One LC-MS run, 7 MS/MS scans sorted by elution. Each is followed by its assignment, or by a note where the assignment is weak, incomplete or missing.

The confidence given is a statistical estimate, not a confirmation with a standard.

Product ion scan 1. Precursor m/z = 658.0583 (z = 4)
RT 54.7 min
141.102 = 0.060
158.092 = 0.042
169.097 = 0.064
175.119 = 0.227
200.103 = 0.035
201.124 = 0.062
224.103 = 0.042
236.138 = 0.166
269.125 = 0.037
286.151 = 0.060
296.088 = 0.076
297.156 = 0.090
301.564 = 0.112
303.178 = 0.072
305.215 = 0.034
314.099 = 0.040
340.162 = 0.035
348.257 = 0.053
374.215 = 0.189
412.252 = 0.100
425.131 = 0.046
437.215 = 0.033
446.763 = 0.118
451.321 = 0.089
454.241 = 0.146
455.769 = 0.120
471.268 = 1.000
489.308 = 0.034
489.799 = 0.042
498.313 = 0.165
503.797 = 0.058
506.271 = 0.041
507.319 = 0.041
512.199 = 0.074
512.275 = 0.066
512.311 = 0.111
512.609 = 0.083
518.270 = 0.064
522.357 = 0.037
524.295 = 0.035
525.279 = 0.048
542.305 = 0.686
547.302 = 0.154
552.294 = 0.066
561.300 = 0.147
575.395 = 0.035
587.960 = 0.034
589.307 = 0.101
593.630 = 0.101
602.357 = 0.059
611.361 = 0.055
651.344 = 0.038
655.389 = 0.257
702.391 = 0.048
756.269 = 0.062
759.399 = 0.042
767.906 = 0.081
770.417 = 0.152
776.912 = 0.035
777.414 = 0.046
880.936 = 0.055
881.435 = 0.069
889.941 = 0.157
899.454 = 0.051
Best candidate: [+304.2071]-RRHS[+79.9663]SLPTES[+79.9663]DEDIAPAQR (fair) or [+304.2071]-RRHS[+79.9663]SLPT[+79.9663]ESDEDIAPAQR (speculative)
Same sequence; the site is what is uncertain.
Assignments (top candidate):
141.102 = 0.060 int(AP-CO)
158.092 = 0.042 y1-NH3
169.097 = 0.064 int(AP)
175.119 = 0.227 y1
200.103 = 0.035 int(AQ)
201.124 = 0.062 int(SL)
224.103 = 0.042 none
236.138 = 0.166 y4^2
269.125 = 0.037 none
286.151 = 0.060 y2-NH3
296.088 = 0.076 none
297.156 = 0.090 int(PAQ)
301.564 = 0.112 none
303.178 = 0.072 y2
305.215 = 0.034 intact tag
314.099 = 0.040 none
340.162 = 0.035 none
348.257 = 0.053 none
374.215 = 0.189 y3
412.252 = 0.100 b4-H3PO4^2
425.131 = 0.046 none
437.215 = 0.033 none
446.763 = 0.118 none
451.321 = 0.089 none
454.241 = 0.146 y4-NH3
455.769 = 0.120 b5-H3PO4^2
471.268 = 1.000 y4
489.308 = 0.034 none
489.799 = 0.042 none
498.313 = 0.165 none
503.797 = 0.058 none
506.271 = 0.041 none
507.319 = 0.041 none
512.199 = 0.074 none
512.275 = 0.066 none
512.311 = 0.111 b6-H3PO4^2
512.609 = 0.083 none
518.270 = 0.064 none
522.357 = 0.037 none
524.295 = 0.035 none
525.279 = 0.048 y5-NH3
542.305 = 0.686 y5
547.302 = 0.154 none
552.294 = 0.066 b6-H2O^2
561.300 = 0.147 b6^2
575.395 = 0.035 none
587.960 = 0.034 none
589.307 = 0.101 none
593.630 = 0.101 none
602.357 = 0.059 none
611.361 = 0.055 b8-H3PO4^2
651.344 = 0.038 b8-H2O^2
655.389 = 0.257 y6
702.391 = 0.048 none
756.269 = 0.062 none
759.399 = 0.042 none
767.906 = 0.081 none
770.417 = 0.152 y7
776.912 = 0.035 none
777.414 = 0.046 none
880.936 = 0.055 none
881.435 = 0.069 none
889.941 = 0.157 none
899.454 = 0.051 y8

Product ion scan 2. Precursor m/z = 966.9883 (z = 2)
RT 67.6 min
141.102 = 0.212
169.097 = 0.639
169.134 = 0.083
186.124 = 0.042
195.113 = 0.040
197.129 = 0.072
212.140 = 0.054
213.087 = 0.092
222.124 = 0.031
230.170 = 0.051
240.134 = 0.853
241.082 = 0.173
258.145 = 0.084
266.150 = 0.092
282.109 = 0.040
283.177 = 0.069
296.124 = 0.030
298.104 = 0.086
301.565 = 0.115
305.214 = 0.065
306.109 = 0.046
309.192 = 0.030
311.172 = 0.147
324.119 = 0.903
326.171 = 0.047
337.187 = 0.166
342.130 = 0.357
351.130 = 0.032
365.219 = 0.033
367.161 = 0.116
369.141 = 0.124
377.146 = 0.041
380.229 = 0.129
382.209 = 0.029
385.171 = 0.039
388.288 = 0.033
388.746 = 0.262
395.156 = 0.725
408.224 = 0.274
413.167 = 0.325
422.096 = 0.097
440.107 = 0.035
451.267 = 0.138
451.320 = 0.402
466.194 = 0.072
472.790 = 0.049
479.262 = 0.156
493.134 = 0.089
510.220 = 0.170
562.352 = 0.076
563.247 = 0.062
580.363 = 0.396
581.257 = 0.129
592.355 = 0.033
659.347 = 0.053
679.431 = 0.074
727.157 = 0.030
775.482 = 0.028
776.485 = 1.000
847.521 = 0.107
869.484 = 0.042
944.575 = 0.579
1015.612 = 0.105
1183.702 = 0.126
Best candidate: [+42.0106]-S[+79.9663]ETAPAAPAAPAPVEK[+304.2071] (good) or [+42.0106]-SET[+79.9663]APAAPAAPAPVEK[+304.2071] (speculative)
Same sequence; the site is what is uncertain.
Calculated monoisotopic mass: 1931.9566 Da
Assignments (top candidate):
141.102 = 0.212 none
169.097 = 0.639 none
169.134 = 0.083 none
186.124 = 0.042 none
195.113 = 0.040 none
197.129 = 0.072 none
212.140 = 0.054 none
213.087 = 0.092 none
222.124 = 0.031 none
230.170 = 0.051 none
240.134 = 0.853 int(APA)
241.082 = 0.173 b2-H3PO4
258.145 = 0.084 none
266.150 = 0.092 int(PAP)
282.109 = 0.040 none
283.177 = 0.069 none
296.124 = 0.030 none
298.104 = 0.086 none
301.565 = 0.115 none
305.214 = 0.065 intact tag
306.109 = 0.046 none
309.192 = 0.030 none
311.172 = 0.147 int(APAA)
324.119 = 0.903 none
326.171 = 0.047 int(PVE)
337.187 = 0.166 int(PAAP)
342.130 = 0.357 b3-H3PO4
351.130 = 0.032 none
365.219 = 0.033 int(PAPV)
367.161 = 0.116 none
369.141 = 0.124 none
377.146 = 0.041 none
380.229 = 0.129 none
382.209 = 0.029 none
385.171 = 0.039 none
388.288 = 0.033 none
388.746 = 0.262 none
395.156 = 0.725 none
408.224 = 0.274 int(PAAPA)
413.167 = 0.325 b4-H3PO4
422.096 = 0.097 b3-H2O
440.107 = 0.035 b3
451.267 = 0.138 none
451.320 = 0.402 y1
466.194 = 0.072 none
472.790 = 0.049 none
479.262 = 0.156 int(PAAPAA)
493.134 = 0.089 b4-H2O
510.220 = 0.170 b5-H3PO4
562.352 = 0.076 y2-H2O
563.247 = 0.062 none
580.363 = 0.396 y2
581.257 = 0.129 b6-H3PO4
592.355 = 0.033 y9^2
659.347 = 0.053 none
679.431 = 0.074 y3
727.157 = 0.030 none
775.482 = 0.028 none
776.485 = 1.000 y4
847.521 = 0.107 y5
869.484 = 0.042 none
944.575 = 0.579 y6
1015.612 = 0.105 y7
1183.702 = 0.126 y9

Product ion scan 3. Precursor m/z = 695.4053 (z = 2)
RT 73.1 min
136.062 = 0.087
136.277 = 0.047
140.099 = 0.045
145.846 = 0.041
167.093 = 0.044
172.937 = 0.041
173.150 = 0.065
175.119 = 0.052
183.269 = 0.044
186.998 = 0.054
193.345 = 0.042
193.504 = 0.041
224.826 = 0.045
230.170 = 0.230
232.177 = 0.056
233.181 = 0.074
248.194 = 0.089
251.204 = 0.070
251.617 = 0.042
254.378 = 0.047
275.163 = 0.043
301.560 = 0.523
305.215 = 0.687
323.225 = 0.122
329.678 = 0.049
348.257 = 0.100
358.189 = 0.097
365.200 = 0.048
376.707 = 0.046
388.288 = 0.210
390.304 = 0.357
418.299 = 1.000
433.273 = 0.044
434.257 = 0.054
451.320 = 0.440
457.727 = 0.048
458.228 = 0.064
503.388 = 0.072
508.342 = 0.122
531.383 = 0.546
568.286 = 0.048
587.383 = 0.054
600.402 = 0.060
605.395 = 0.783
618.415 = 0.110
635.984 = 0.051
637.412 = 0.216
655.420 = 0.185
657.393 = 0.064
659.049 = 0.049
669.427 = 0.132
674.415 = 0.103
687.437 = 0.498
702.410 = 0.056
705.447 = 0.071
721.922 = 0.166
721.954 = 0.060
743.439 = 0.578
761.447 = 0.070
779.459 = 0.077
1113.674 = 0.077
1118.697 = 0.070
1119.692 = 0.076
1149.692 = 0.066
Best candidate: [+304.2071]-LLSS[+79.9663]PGK[+304.2071] (firm)
Calculated monoisotopic mass: 1388.7926 Da
Assignments:
136.062 = 0.087 none
136.277 = 0.047 none
140.099 = 0.045 none
145.846 = 0.041 none
167.093 = 0.044 none
172.937 = 0.041 none
173.150 = 0.065 none
175.119 = 0.052 none
183.269 = 0.044 none
186.998 = 0.054 none
193.345 = 0.042 none
193.504 = 0.041 none
224.826 = 0.045 none
230.170 = 0.230 none
232.177 = 0.056 none
233.181 = 0.074 none
248.194 = 0.089 none
251.204 = 0.070 none
251.617 = 0.042 none
254.378 = 0.047 none
275.163 = 0.043 none
301.560 = 0.523 none
305.215 = 0.687 intact tag
323.225 = 0.122 none
329.678 = 0.049 none
348.257 = 0.100 none
358.189 = 0.097 none
365.200 = 0.048 none
376.707 = 0.046 none
388.288 = 0.210 none
390.304 = 0.357 a1
418.299 = 1.000 b1
433.273 = 0.044 none
434.257 = 0.054 none
451.320 = 0.440 y1
457.727 = 0.048 none
458.228 = 0.064 none
503.388 = 0.072 a2
508.342 = 0.122 y2
531.383 = 0.546 b2
568.286 = 0.048 none
587.383 = 0.054 y3-H2O
600.402 = 0.060 b3-H2O
605.395 = 0.783 y3
618.415 = 0.110 b3
635.984 = 0.051 none
637.412 = 0.216 none
655.420 = 0.185 none
657.393 = 0.064 none
659.049 = 0.049 none
669.427 = 0.132 none
674.415 = 0.103 y4-H3PO4
687.437 = 0.498 b4-H3PO4
702.410 = 0.056 none
705.447 = 0.071 none
721.922 = 0.166 none
721.954 = 0.060 none
743.439 = 0.578 none
761.447 = 0.070 y5-H3PO4
779.459 = 0.077 none
1113.674 = 0.077 none
1118.697 = 0.070 none
1119.692 = 0.076 none
1149.692 = 0.066 none

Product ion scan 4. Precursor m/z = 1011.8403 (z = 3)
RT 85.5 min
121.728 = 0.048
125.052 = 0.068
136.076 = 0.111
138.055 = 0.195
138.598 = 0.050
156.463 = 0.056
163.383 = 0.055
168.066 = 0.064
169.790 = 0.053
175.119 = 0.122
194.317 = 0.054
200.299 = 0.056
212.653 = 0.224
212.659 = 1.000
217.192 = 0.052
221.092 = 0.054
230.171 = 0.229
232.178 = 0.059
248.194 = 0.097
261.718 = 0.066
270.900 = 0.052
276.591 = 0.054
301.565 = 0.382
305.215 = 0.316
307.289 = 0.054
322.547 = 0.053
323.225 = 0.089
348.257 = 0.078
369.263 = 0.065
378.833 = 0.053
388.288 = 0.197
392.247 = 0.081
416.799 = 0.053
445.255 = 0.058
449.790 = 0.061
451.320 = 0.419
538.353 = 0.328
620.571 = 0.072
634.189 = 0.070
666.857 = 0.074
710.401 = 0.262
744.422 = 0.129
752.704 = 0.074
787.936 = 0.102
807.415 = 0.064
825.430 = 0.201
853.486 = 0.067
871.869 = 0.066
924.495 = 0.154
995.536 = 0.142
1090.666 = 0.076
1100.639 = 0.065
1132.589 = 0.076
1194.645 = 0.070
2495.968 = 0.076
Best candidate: [+304.2071]-SAK[+304.2071]S[+79.9663]EES[+79.9663]LTSLHAVDGDSK[+304.2071] (speculative) or [+304.2071]-SAK[+304.2071]S[+79.9663]EESLT[+79.9663]SLHAVDGDSK[+304.2071] (speculative) or [+304.2071]-SAK[+304.2071]SEES[+79.9663]LT[+79.9663]SLHAVDGDSK[+304.2071] (speculative) or [+304.2071]-SAK[+304.2071]S[+79.9663]EESLTS[+79.9663]LHAVDGDSK[+304.2071] (speculative)
Same sequence; the site is what is uncertain.
Assignments (top candidate):
121.728 = 0.048 none
125.052 = 0.068 none
136.076 = 0.111 none
138.055 = 0.195 none
138.598 = 0.050 none
156.463 = 0.056 none
163.383 = 0.055 none
168.066 = 0.064 none
169.790 = 0.053 none
175.119 = 0.122 none
194.317 = 0.054 none
200.299 = 0.056 none
212.653 = 0.224 none
212.659 = 1.000 none
217.192 = 0.052 none
221.092 = 0.054 none
230.171 = 0.229 none
232.178 = 0.059 none
248.194 = 0.097 none
261.718 = 0.066 none
270.900 = 0.052 none
276.591 = 0.054 none
301.565 = 0.382 none
305.215 = 0.316 intact tag
307.289 = 0.054 none
322.547 = 0.053 none
323.225 = 0.089 none
348.257 = 0.078 none
369.263 = 0.065 none
378.833 = 0.053 none
388.288 = 0.197 none
392.247 = 0.081 b1
416.799 = 0.053 none
445.255 = 0.058 none
449.790 = 0.061 none
451.320 = 0.419 y1
538.353 = 0.328 y2
620.571 = 0.072 none
634.189 = 0.070 none
666.857 = 0.074 y10^2
710.401 = 0.262 y4
744.422 = 0.129 none
752.704 = 0.074 none
787.936 = 0.102 none
807.415 = 0.064 y5-H2O
825.430 = 0.201 y5
853.486 = 0.067 none
871.869 = 0.066 none
924.495 = 0.154 y6
995.536 = 0.142 y7
1090.666 = 0.076 none
1100.639 = 0.065 none
1132.589 = 0.076 y8
1194.645 = 0.070 none
2495.968 = 0.076 none

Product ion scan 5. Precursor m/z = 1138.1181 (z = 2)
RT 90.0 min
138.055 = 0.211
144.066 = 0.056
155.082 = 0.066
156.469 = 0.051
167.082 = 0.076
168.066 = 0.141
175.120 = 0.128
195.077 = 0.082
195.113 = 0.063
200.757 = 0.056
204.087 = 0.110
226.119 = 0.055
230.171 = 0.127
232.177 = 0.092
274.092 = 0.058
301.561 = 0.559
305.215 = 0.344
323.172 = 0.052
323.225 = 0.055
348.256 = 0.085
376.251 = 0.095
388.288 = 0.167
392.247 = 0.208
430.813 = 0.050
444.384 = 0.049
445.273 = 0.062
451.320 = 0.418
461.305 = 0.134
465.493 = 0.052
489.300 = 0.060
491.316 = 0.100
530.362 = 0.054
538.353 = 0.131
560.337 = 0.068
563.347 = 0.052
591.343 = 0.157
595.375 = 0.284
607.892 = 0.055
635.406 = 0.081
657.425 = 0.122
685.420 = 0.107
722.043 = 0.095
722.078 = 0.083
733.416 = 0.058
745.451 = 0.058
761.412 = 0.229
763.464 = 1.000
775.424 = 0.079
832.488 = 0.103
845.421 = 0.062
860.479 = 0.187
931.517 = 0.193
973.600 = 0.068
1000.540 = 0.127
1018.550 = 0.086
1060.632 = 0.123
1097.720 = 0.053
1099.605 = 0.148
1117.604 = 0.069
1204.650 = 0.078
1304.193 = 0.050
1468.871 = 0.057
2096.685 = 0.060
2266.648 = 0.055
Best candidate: [+304.2071]-SVS[+79.9663]SNVASVSPIPAGSK[+304.2071] (fair) or [+304.2071]-SVSS[+79.9663]NVASVSPIPAGSK[+304.2071] (speculative)
Same sequence; the site is what is uncertain.
Assignments (top candidate):
138.055 = 0.211 none
144.066 = 0.056 none
155.082 = 0.066 none
156.469 = 0.051 none
167.082 = 0.076 none
168.066 = 0.141 none
175.120 = 0.128 none
195.077 = 0.082 none
195.113 = 0.063 none
200.757 = 0.056 none
204.087 = 0.110 none
226.119 = 0.055 int(PAG)
230.171 = 0.127 none
232.177 = 0.092 none
274.092 = 0.058 none
301.561 = 0.559 none
305.215 = 0.344 intact tag
323.172 = 0.052 none
323.225 = 0.055 none
348.256 = 0.085 none
376.251 = 0.095 none
388.288 = 0.167 none
392.247 = 0.208 b1
430.813 = 0.050 none
444.384 = 0.049 none
445.273 = 0.062 none
451.320 = 0.418 y1
461.305 = 0.134 none
465.493 = 0.052 none
489.300 = 0.060 none
491.316 = 0.100 b2
530.362 = 0.054 none
538.353 = 0.131 y2
560.337 = 0.068 b3-H3PO4
563.347 = 0.052 none
591.343 = 0.157 none
595.375 = 0.284 y3
607.892 = 0.055 none
635.406 = 0.081 none
657.425 = 0.122 none
685.420 = 0.107 none
722.043 = 0.095 none
722.078 = 0.083 none
733.416 = 0.058 none
745.451 = 0.058 y5-H2O
761.412 = 0.229 b5-H3PO4
763.464 = 1.000 y5
775.424 = 0.079 none
832.488 = 0.103 none
845.421 = 0.062 none
860.479 = 0.187 b6-H3PO4
931.517 = 0.193 b7-H3PO4
973.600 = 0.068 y7
1000.540 = 0.127 none
1018.550 = 0.086 b8-H3PO4
1060.632 = 0.123 y8
1097.720 = 0.053 none
1099.605 = 0.148 none
1117.604 = 0.069 none
1204.650 = 0.078 b10-H3PO4
1304.193 = 0.050 none
1468.871 = 0.057 none
2096.685 = 0.060 none
2266.648 = 0.055 none

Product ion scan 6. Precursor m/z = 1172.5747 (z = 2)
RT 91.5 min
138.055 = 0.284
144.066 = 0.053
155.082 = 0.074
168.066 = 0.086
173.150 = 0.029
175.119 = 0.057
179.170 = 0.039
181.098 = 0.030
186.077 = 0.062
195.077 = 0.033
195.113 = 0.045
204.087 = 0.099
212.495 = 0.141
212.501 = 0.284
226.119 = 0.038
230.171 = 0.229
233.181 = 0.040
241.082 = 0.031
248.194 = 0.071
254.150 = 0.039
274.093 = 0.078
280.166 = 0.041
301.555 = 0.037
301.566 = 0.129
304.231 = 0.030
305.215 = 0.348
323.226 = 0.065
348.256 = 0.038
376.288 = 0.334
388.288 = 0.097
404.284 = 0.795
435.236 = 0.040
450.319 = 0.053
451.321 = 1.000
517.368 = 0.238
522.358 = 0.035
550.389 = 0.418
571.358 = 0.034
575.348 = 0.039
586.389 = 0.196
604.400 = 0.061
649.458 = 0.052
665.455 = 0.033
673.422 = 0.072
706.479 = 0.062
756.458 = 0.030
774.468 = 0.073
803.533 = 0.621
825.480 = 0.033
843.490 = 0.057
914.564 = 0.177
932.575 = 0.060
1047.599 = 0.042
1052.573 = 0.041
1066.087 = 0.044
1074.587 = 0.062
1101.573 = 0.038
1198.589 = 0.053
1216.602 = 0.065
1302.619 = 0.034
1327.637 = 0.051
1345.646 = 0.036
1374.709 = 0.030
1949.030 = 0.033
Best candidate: [+304.2071]-VLSS[+79.9663]TS[+79.9663]EEDEPGVVK[+304.2071] (tentative) or [+304.2071]-VLSST[+79.9663]S[+79.9663]EEDEPGVVK[+304.2071] (speculative) or [+304.2071]-VLS[+79.9663]STS[+79.9663]EEDEPGVVK[+304.2071] (speculative)
Same sequence; the site is what is uncertain.
Assignments (top candidate):
138.055 = 0.284 none
144.066 = 0.053 none
155.082 = 0.074 int(PG)
168.066 = 0.086 none
173.150 = 0.029 none
175.119 = 0.057 none
179.170 = 0.039 none
181.098 = 0.030 none
186.077 = 0.062 none
195.077 = 0.033 none
195.113 = 0.045 none
204.087 = 0.099 none
212.495 = 0.141 none
212.501 = 0.284 none
226.119 = 0.038 none
230.171 = 0.229 none
233.181 = 0.040 none
241.082 = 0.031 none
248.194 = 0.071 none
254.150 = 0.039 int(PGV)
274.093 = 0.078 none
280.166 = 0.041 none
301.555 = 0.037 none
301.566 = 0.129 none
304.231 = 0.030 none
305.215 = 0.348 intact tag
323.226 = 0.065 none
348.256 = 0.038 none
376.288 = 0.334 a1
388.288 = 0.097 none
404.284 = 0.795 b1
435.236 = 0.040 none
450.319 = 0.053 none
451.321 = 1.000 y1
517.368 = 0.238 b2
522.358 = 0.035 none
550.389 = 0.418 y2
571.358 = 0.034 none
575.348 = 0.039 none
586.389 = 0.196 b3-H2O
604.400 = 0.061 b3
649.458 = 0.052 y3
665.455 = 0.033 none
673.422 = 0.072 b4-H3PO4
706.479 = 0.062 y4
756.458 = 0.030 none
774.468 = 0.073 b5-H3PO4
803.533 = 0.621 y5
825.480 = 0.033 none
843.490 = 0.057 none
914.564 = 0.177 y6-H2O
932.575 = 0.060 y6
1047.599 = 0.042 y7
1052.573 = 0.041 none
1066.087 = 0.044 none
1074.587 = 0.062 none
1101.573 = 0.038 none
1198.589 = 0.053 none
1216.602 = 0.065 none
1302.619 = 0.034 none
1327.637 = 0.051 none
1345.646 = 0.036 none
1374.709 = 0.030 y10-H3PO4
1949.030 = 0.033 none

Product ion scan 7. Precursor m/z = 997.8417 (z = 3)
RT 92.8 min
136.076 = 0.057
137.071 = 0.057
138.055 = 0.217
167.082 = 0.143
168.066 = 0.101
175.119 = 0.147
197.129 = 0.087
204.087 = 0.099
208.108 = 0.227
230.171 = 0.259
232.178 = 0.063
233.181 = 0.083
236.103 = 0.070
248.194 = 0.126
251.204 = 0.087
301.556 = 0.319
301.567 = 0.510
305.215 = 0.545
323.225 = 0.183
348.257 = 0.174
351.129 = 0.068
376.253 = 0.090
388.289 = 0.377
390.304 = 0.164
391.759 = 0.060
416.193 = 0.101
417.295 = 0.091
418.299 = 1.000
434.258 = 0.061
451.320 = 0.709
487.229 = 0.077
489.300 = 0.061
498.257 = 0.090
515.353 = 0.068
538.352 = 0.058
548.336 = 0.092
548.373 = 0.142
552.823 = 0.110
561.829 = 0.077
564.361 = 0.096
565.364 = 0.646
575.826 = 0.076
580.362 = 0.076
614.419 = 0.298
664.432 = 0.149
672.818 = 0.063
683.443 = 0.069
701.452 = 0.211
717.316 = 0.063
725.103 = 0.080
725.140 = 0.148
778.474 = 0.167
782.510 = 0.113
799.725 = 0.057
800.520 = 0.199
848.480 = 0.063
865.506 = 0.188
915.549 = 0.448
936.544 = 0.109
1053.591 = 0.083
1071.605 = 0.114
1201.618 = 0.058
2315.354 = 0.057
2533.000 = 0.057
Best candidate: [+304.2071]-LPVSVDSS[+79.9663]PPTAGSSSTTASNVNK[+304.2071] (fair) or [+304.2071]-LPVSVDS[+79.9663]SPPTAGSSSTTASNVNK[+304.2071] (speculative)
Same sequence; the site is what is uncertain.
Assignments (top candidate):
136.076 = 0.057 none
137.071 = 0.057 none
138.055 = 0.217 none
167.082 = 0.143 none
168.066 = 0.101 none
175.119 = 0.147 none
197.129 = 0.087 int(PV)
204.087 = 0.099 none
208.108 = 0.227 none
230.171 = 0.259 none
232.178 = 0.063 none
233.181 = 0.083 none
236.103 = 0.070 none
248.194 = 0.126 none
251.204 = 0.087 none
301.556 = 0.319 none
301.567 = 0.510 none
305.215 = 0.545 intact tag
323.225 = 0.183 none
348.257 = 0.174 none
351.129 = 0.068 none
376.253 = 0.090 none
388.289 = 0.377 none
390.304 = 0.164 a1
391.759 = 0.060 none
416.193 = 0.101 none
417.295 = 0.091 none
418.299 = 1.000 b1
434.258 = 0.061 none
451.320 = 0.709 y1
487.229 = 0.077 none
489.300 = 0.061 none
498.257 = 0.090 int(PVSVD)
515.353 = 0.068 b2
538.352 = 0.058 none
548.336 = 0.092 y2-NH3
548.373 = 0.142 none
552.823 = 0.110 none
561.829 = 0.077 none
564.361 = 0.096 none
565.364 = 0.646 y2
575.826 = 0.076 none
580.362 = 0.076 none
614.419 = 0.298 b3
664.432 = 0.149 y3
672.818 = 0.063 none
683.443 = 0.069 b4-H2O
701.452 = 0.211 b4
717.316 = 0.063 none
725.103 = 0.080 none
725.140 = 0.148 none
778.474 = 0.167 y4
782.510 = 0.113 b5-H2O
799.725 = 0.057 none
800.520 = 0.199 b5
848.480 = 0.063 y5-NH3
865.506 = 0.188 y5
915.549 = 0.448 b6
936.544 = 0.109 y6
1053.591 = 0.083 none
1071.605 = 0.114 b8-H3PO4
1201.618 = 0.058 none
2315.354 = 0.057 none
2533.000 = 0.057 none

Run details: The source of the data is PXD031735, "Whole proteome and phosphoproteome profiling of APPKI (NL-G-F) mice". organism=Mus musculus. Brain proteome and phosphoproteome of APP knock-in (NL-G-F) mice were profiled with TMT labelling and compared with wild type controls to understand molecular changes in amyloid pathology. Conditions of this sample: material: brain. Digested with trypsin. Run on Q Exactive HF, fragmented with HCD.